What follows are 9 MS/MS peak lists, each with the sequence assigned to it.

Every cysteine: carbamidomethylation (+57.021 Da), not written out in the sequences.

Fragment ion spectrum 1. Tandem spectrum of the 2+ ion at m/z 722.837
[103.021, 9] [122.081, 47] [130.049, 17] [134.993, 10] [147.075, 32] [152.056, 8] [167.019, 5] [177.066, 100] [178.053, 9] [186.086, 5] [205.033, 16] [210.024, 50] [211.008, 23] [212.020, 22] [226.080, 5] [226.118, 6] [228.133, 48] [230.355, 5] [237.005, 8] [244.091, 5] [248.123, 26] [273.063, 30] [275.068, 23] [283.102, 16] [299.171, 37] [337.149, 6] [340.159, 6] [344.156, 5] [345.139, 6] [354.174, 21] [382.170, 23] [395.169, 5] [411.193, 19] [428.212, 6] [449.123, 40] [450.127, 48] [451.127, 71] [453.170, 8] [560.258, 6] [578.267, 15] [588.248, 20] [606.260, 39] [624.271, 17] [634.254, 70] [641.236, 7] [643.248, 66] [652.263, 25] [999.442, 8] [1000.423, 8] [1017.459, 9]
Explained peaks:
147.075,y1 +Q
248.123,y2 +T
1017.459,y10
228.133,b2 +LN
299.171,b3 +A
428.212,b4 +E
130.049,y1-NH3
344.156,y3-H2O
345.139,y3-NH3
999.442,y10-H2O
1000.423,y10-NH3
Proposed peptide: LNAEPQNASASNTQ
Est. probability: 90%
Lower-ranked matches: nothing close
PTMs: none | Elemental formula: C57H93N19O25 | Stretches of unproven order: L1-N2, P5-N12

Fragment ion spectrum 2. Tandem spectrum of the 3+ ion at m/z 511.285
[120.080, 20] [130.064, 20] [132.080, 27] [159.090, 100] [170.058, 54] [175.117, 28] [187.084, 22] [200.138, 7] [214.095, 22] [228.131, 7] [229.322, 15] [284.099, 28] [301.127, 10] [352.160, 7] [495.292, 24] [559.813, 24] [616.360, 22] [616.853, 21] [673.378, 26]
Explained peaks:
175.117,y1 +R
495.292,y8^2
559.813,y9^2 +E
616.360,y10^2 +I
673.378,y11^2 +N
301.127,b2 +WN
284.099,b2-NH3
200.138,internal-NI-CO
228.131,internal-NI
120.080,Imm-F
159.090,Imm-W
Proposed peptide: WNIEAFLEVVRR
Est. probability: 90%
Lower-ranked matches: nothing close
PTMs: none | Elemental formula: C71H110N20O18 | Stretches of unproven order: A5-R11

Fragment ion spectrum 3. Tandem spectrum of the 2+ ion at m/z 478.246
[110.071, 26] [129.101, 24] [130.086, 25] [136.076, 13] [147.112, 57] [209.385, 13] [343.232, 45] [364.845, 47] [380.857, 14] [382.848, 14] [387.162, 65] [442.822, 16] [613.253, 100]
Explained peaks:
147.112,y1 +K
343.232,y3 +PV
387.162,b3 +DRD
613.253,b5 +PE
129.101,y1-H2O
130.086,y1-NH3
Proposed peptide: DRDPEPVK
Est. probability: 90%
Lower-ranked matches: nothing close
PTMs: none | Elemental formula: C40H66N12O15 | Stretches of unproven order: D1-D3, P4-E5, P6-V7

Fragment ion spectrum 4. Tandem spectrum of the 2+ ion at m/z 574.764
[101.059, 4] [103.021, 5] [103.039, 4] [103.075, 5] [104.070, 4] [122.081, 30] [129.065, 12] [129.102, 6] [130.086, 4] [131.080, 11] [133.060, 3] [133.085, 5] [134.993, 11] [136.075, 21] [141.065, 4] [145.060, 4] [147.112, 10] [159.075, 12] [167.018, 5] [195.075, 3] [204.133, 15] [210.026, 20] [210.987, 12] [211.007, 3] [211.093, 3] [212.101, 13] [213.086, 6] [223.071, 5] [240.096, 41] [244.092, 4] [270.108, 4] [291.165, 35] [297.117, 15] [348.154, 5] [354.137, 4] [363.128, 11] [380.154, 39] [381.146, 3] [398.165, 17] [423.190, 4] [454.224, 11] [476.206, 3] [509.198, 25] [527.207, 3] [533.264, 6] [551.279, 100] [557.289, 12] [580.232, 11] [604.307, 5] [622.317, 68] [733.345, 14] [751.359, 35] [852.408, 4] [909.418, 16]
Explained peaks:
147.112,y1 +K
204.133,y2 +G
291.165,y3 +S
454.224,y4 +Y
551.279,y5 +P
622.317,y6 +A
751.359,y7 +E
852.408,y8 +T
909.418,y9 +G
240.096,b2 +[-17.0265]-QQ
297.117,b3 +G
398.165,b4 +T
527.207,b5 +E
129.102,y1-H2O
130.086,y1-NH3
533.264,y5-H2O
604.307,y6-H2O
733.345,y7-H2O
223.071,b2-NH3
380.154,b4-H2O
509.198,b5-H2O
580.232,b6-H2O
212.101,a2
131.080,internal-GT-CO
141.065,internal-GT-H2O
145.060,internal-SG
159.075,internal-GT
348.154,internal-PYS
136.075,Imm-Y
Proposed peptide: [-17.0265]-QQGTEAPYSGK
Est. probability: 99%
Lower-ranked matches: nothing close
PTMs: cyclisation to pyroglutamate on the N-terminus | Elemental formula: C49H73N13O19 | Stretches of unproven order: Q1-Q2

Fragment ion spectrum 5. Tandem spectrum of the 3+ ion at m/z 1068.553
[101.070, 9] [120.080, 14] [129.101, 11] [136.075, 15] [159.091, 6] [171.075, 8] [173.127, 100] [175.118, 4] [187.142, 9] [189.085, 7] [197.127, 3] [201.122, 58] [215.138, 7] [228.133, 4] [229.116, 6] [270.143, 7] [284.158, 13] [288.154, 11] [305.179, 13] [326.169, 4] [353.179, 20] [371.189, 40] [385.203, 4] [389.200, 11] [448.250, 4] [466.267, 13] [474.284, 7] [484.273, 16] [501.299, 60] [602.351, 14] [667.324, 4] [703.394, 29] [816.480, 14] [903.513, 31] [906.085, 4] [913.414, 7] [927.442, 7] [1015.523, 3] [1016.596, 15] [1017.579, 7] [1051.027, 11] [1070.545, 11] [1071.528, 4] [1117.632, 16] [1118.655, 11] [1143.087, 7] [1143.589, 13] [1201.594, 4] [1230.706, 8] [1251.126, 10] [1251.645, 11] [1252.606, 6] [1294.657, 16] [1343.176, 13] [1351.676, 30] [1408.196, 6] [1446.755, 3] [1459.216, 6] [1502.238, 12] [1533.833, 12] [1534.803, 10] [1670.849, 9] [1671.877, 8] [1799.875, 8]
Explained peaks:
305.179,y3 +GTK
501.299,y5 +PV
602.351,y6 +T
703.394,y7 +T
816.480,y8 +I
903.513,y9 +S
1016.596,y10 +L
1117.632,y11 +T
1230.706,y12 +L
1533.833,y15 +SSE
1015.523,y19^2
1051.027,y20^2 +A
1143.087,y22^2 +AL
1294.657,y25^2 +STD
1351.676,y26^2 +N
1408.196,y27^2 +I
1502.238,y29^2 +ST
201.122,b2 +TV
288.154,b3 +S
389.200,b4 +T
1251.126,b24^2
129.101,y1-H2O
270.143,b3-H2O
371.189,b4-H2O
484.273,b5-H2O
1343.176,b26-H2O^2
173.127,a2
171.075,internal-ST-H2O
187.142,internal-TI-CO
189.085,internal-ST
197.127,internal-PV
215.138,internal-TI
228.133,internal-IN
229.116,internal-VE
1143.589,y22^2+i
Proposed peptide: TVSTINSTDALAMVEHSSELTLSITTPVGTK
Est. probability: 99%
Lower-ranked matches: nothing close
PTMs: none | Elemental formula: C136H231N35O51S | Stretches of unproven order: T1-V2, S7-D9, A10-L11, M13-H16, S17-E19, P27-V28, G29-K31

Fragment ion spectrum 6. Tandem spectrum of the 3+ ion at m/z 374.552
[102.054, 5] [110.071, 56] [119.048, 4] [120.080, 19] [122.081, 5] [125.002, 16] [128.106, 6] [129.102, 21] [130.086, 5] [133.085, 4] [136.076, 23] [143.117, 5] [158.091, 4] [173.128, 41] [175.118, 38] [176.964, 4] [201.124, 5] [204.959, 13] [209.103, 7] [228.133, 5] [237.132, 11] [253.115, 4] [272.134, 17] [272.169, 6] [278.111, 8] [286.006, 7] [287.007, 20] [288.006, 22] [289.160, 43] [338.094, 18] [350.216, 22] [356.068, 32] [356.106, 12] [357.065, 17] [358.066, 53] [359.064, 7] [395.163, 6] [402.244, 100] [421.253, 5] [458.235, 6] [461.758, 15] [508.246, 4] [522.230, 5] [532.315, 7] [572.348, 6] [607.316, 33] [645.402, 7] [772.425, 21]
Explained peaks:
175.118,y1 +R
289.160,y2 +N
402.244,y3 +I
572.348,y5 +GI
772.425,y7 +AE
350.216,b3 +LVH
421.253,b4 +A
607.316,b6 +EG
158.091,y1-NH3
272.134,y2-NH3
209.103,internal-HA
228.133,internal-IN
237.132,internal-VH
395.163,internal-HAEG
102.054,Imm-E
110.071,Imm-H
Proposed peptide: LVHAEGIINR
Est. probability: 99%
Lower-ranked matches: nothing close
PTMs: none | Elemental formula: C49H84N16O14 | Stretches of unproven order: L1-H3

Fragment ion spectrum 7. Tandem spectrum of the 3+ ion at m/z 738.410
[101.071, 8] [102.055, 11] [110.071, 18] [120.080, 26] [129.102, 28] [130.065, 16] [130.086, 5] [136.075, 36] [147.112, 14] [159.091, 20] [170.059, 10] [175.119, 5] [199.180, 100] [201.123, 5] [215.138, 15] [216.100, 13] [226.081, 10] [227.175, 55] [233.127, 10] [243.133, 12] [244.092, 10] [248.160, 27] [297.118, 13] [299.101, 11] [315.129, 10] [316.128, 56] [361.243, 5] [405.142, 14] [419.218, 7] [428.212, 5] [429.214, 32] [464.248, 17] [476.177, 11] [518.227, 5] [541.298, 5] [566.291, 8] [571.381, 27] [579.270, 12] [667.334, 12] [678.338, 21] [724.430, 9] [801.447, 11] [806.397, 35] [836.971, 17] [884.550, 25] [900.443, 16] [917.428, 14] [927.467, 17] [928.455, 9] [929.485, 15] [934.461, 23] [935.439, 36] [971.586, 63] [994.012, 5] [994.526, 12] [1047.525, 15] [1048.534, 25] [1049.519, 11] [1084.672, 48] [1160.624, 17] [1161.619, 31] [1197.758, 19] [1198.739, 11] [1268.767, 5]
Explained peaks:
147.112,y1 +K
248.160,y2 +T
361.243,y3 +I
571.381,y5 +PL
884.550,y8 +GQK
971.586,y9 +S
1084.672,y10 +I
1197.758,y11 +I
801.447,y15^2
836.971,y16^2 +A
994.012,y19^2 +ENA
227.175,b2 +LL
541.298,b5 +ENA
129.102,y1-H2O
130.086,y1-NH3
199.180,a2
297.118,internal-ENA-H2O
315.129,internal-ENA
405.142,internal-ASDM
428.212,internal-LENA
101.071,Imm-Q
102.055,Imm-E
Proposed peptide: LLENAASDMAIISGQKPLITK
Est. probability: 99%
Lower-ranked matches: nothing close
PTMs: none | Elemental formula: C97H169N25O31S | Stretches of unproven order: E3-A5, S7-A10, G14-K16, P17-L18

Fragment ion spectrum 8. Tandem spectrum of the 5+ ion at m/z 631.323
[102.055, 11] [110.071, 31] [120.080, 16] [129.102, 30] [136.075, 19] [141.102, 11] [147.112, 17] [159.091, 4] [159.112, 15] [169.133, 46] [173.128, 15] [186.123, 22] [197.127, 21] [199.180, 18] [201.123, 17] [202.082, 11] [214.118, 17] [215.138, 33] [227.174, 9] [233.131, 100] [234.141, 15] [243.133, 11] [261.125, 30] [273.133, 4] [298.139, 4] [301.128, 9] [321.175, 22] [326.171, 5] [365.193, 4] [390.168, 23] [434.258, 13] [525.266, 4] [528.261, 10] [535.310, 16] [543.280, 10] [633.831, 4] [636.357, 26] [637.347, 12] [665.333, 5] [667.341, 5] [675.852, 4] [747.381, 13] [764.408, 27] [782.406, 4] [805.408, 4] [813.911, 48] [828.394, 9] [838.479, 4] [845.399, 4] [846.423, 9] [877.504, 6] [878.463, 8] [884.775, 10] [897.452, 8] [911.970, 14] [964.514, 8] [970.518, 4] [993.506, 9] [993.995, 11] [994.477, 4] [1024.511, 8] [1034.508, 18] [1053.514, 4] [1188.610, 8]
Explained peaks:
147.112,y1 +K
234.141,y2 +S
321.175,y3 +S
434.258,y4 +I
535.310,y5 +T
636.357,y6 +T
764.408,y7 +Q
877.504,y8 +L
964.514,y9 +S
1188.610,y11 +SH
813.911,y15^2
911.970,y17^2 +PV
993.506,y18^2 +Y
261.125,b2 +M[+15.9949]I
390.168,b3 +E
129.102,y1-H2O
747.381,y7-NH3
805.408,y15-NH3^2
1053.514,y19-NH3^2
197.127,b2-CH4SO
326.171,b3-CH4SO
233.131,a2
173.128,internal-LS-CO
186.123,internal-NV-CO
201.123,internal-LS
202.082,internal-SN
214.118,internal-NV
215.138,internal-TI
243.133,internal-IE
273.133,internal-HY-CO
301.128,internal-HY
365.193,internal-NLH
102.055,Imm-E
110.071,Imm-H
120.080,Imm-F
136.075,Imm-Y
Proposed peptide: M[+15.9949]IELSNVNLHYPVPGHFSHSLQTTISSK
Est. probability: 99%
Lower-ranked matches: nothing close
PTMs: oxidation on M1 | Elemental formula: C140H218N38O43S | Stretches of unproven order: M1-I2, L4-H10, P12-V13, P14-F17, S18-H19

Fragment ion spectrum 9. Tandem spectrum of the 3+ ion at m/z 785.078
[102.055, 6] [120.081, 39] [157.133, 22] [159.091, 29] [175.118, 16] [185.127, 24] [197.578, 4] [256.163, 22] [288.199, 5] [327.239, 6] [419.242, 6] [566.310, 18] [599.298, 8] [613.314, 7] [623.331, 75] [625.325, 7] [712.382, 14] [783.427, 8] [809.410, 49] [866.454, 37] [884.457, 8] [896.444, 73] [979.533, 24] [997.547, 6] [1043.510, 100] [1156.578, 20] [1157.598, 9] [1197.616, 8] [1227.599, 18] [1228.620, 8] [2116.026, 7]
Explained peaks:
175.118,y1 +R
288.199,y2 +L
419.242,y3 +M
566.310,y4 +F
623.331,y5 +G
809.410,y6 +W
896.444,y7 +S
1043.510,y8 +F
1156.578,y9 +I
185.127,b2 +IA
256.163,b3 +A
613.314,b6 +VEE
712.382,b7 +V
783.427,b8 +A
884.457,b9 +T
997.547,b10 +L
1197.616,b12 +EA
866.454,b9-H2O
979.533,b10-H2O
157.133,a2
102.055,Imm-E
120.081,Imm-F
159.091,Imm-W
Proposed peptide: IAAVEEVATLEAIFSWGFMLR
Est. probability: 99%
Lower-ranked matches: nothing close
PTMs: none | Elemental formula: C110H169N25O30S | Stretches of unproven order: I1-A2, V4-E6, E11-A12

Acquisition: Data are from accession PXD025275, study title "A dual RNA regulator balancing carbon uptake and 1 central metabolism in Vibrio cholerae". Derived from Vibrio cholerae O1 biovar El Tor str. N16961. Conditions of this sample: material: cell lysate immunoprecipitate; genotype: wild type with empty vector control; treatment: anti-FLAG pull-down; medium: LB; time: mid-log phase. The protease used was trypsin. Instrument: Q Exactive Plus; fragmentation: HCD.